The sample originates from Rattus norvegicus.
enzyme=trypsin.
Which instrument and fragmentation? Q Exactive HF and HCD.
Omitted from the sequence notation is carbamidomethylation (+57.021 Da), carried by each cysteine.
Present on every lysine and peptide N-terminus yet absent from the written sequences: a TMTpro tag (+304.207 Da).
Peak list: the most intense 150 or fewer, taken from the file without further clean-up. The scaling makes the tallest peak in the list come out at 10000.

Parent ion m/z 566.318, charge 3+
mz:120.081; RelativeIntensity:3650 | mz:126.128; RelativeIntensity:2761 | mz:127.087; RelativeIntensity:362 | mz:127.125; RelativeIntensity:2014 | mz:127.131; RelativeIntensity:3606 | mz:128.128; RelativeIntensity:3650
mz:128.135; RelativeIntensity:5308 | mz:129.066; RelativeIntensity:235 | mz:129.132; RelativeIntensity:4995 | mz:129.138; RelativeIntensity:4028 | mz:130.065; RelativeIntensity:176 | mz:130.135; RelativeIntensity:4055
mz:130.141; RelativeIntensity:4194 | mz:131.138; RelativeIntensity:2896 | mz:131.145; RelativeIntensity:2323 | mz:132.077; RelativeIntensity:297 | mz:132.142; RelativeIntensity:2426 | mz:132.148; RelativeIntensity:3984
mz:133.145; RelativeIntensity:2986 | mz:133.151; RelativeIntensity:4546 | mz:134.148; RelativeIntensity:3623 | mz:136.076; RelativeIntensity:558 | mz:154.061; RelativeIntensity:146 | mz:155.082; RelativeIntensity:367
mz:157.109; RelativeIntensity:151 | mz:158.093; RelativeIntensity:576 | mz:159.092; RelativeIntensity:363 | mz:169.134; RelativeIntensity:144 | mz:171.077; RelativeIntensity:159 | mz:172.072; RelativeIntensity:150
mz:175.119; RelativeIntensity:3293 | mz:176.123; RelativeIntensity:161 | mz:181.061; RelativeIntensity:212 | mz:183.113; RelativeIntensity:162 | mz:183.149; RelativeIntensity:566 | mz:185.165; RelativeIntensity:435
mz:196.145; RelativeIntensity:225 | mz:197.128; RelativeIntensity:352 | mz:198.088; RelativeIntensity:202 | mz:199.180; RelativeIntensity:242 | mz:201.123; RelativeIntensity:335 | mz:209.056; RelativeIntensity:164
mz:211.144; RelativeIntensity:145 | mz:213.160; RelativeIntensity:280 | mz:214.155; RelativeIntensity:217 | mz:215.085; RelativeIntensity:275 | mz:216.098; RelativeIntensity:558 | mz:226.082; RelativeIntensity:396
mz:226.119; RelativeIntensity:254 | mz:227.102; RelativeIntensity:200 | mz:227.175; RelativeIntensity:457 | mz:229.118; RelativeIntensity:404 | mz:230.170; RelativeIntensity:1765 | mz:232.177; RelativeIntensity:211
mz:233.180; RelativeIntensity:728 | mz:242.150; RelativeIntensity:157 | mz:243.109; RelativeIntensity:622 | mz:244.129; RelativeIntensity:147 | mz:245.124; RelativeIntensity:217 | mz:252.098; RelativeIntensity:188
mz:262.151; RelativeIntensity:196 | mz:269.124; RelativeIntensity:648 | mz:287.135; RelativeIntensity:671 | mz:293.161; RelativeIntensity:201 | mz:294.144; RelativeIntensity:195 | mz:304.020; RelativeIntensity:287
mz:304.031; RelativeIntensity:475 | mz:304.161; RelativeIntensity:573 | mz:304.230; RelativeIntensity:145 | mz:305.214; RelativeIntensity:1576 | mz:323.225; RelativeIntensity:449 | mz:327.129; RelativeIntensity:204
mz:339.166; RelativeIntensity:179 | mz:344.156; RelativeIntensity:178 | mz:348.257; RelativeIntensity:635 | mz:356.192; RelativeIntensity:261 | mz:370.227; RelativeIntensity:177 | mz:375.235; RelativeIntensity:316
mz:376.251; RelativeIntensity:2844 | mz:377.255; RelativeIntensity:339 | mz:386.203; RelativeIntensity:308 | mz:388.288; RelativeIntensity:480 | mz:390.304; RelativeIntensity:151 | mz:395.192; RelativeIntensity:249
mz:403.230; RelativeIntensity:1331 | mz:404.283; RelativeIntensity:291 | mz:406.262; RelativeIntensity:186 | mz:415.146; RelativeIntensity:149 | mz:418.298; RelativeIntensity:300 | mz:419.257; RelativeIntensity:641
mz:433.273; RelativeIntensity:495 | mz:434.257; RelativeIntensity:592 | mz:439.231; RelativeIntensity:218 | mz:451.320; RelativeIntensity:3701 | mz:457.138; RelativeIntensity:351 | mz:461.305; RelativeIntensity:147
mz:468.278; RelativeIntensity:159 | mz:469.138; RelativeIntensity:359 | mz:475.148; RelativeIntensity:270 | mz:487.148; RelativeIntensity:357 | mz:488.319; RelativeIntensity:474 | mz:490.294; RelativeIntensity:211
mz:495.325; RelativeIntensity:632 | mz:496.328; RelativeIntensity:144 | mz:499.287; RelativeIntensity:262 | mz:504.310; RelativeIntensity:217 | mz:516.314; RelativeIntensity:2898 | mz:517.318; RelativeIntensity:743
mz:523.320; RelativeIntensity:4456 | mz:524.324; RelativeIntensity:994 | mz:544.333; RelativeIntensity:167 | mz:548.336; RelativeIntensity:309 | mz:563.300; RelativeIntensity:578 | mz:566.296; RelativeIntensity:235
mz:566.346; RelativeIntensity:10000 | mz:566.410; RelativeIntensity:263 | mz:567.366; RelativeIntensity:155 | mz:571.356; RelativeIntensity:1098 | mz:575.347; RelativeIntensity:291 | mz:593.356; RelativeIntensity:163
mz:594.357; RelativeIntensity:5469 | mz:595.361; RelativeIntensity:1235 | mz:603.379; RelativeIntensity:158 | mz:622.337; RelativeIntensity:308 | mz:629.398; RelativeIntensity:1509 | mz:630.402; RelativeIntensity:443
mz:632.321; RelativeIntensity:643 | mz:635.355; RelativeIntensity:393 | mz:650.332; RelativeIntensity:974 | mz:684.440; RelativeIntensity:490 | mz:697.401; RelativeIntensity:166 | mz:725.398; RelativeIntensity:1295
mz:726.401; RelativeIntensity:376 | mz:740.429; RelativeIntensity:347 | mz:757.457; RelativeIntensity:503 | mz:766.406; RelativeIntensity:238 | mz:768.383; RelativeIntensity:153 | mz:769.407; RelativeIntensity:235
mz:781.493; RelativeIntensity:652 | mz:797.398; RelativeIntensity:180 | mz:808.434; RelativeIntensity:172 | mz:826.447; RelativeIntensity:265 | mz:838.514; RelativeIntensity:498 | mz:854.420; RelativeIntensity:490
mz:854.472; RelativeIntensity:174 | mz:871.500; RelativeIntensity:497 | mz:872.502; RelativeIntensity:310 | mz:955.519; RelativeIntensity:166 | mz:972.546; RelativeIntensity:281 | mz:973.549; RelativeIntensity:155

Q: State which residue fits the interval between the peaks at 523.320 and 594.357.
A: A difference of 71.037 is observed; it matches alanine (A), residue mass 71.037.

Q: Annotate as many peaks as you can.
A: y1+ +R 175.119, y2+ +E 304.161, y3+ +V 403.230, y4+ +L 516.314, y5+ +I 629.398, y6+ +Q 757.457, y7+ +N 871.500, y8+ +T 972.546, b1+ +A 376.251, b2+ +F 523.320, b3+ +A 594.357, b4+ +M 725.398, b5+ +T 826.447, y1-H2O+ 157.109, y1-NH3+ 158.093, y2-NH3+ 287.135, y3-NH3+ 386.203, y4-NH3+ 499.287, y6-NH3+ 740.429, y6-H2O++ 370.227, y7-NH3+ 854.472, y8-NH3+ 955.519, b5-H2O+ 808.434, a1+ 348.257, a2+ 495.325, a4+ 697.401, int(LV-CO) 185.165, int(TN-H2O) 198.088, int(IL-CO) 199.180, int(VE-CO) 201.123, int(LV) 213.160, int(QI-CO) 214.155, int(TN) 216.098, int(IL) 227.175, int(VE) 229.118, int(QI) 242.150, int(NQ) 243.109, int(TNQ) 344.156, int(NQI) 356.192, Imm-F 120.081, whole tag 305.214, reporter ion 126.128, reporter ion 127.125, reporter ion 127.131, reporter ion 128.128, reporter ion 128.135, reporter ion 129.132, reporter ion 129.138, reporter ion 130.135, reporter ion 130.141, reporter ion 131.138, reporter ion 131.145, reporter ion 132.142, reporter ion 132.148, reporter ion 133.145, reporter ion 133.151, reporter ion 134.148, y1+ 13C 176.123, b1+ 13C 377.255, a2+ 13C 496.328, y4+ 13C 517.318, b2+ 13C 524.324, b3+ 13C 595.361, y5+ 13C 630.402, b4+ 13C 726.401, y7+ 13C 872.502, y8+ 13C 973.549

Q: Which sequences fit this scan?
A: AFAMTNQILVER
Est. probability: 99%

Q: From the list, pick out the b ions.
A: b1, b2, b3, b4 and b5.

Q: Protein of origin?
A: Carbamoyl-phosphate synthase [ammonia], mitochondrial (Cps1, P07756), residues 613 to 624.